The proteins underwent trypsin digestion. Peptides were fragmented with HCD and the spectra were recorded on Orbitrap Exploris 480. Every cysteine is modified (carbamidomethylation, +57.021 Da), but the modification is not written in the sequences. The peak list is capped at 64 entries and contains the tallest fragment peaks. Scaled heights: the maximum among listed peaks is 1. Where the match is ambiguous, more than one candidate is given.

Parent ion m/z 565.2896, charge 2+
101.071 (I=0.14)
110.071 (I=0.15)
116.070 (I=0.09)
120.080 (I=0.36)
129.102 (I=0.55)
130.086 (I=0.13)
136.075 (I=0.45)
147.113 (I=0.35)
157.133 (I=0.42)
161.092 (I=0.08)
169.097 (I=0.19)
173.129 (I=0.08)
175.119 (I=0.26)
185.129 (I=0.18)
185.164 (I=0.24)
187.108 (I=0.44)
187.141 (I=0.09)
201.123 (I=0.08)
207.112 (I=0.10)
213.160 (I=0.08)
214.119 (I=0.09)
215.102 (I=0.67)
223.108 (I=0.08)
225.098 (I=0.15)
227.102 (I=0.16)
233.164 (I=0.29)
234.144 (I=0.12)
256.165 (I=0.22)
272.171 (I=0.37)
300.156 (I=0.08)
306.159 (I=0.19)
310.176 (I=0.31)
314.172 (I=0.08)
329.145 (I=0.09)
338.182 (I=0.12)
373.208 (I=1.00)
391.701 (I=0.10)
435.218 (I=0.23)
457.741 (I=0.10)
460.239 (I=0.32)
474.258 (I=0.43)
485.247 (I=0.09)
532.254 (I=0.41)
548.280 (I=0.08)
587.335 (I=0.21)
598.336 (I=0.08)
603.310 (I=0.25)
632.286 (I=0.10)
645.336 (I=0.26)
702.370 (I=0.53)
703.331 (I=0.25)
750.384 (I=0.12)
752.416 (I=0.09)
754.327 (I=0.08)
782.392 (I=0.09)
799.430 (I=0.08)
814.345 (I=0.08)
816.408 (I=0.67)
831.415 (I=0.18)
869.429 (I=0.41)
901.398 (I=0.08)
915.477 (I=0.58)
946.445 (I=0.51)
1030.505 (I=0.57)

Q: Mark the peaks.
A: y1 147.113; y3 373.208; y4 474.258; y5 587.335; y6 702.370; y7 816.408; y8 915.477; y9 1030.505; b2 215.102; b3 314.172; y1-H2O 129.102; y1-NH3 130.086; a2 187.108; internal DVN 329.145

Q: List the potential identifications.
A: VDVNDLTPEK - 99%

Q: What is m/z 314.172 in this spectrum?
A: m/z 314.172 = b3; the first 3 residues (VDV), charge 1+.

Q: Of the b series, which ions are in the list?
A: b2 and b3.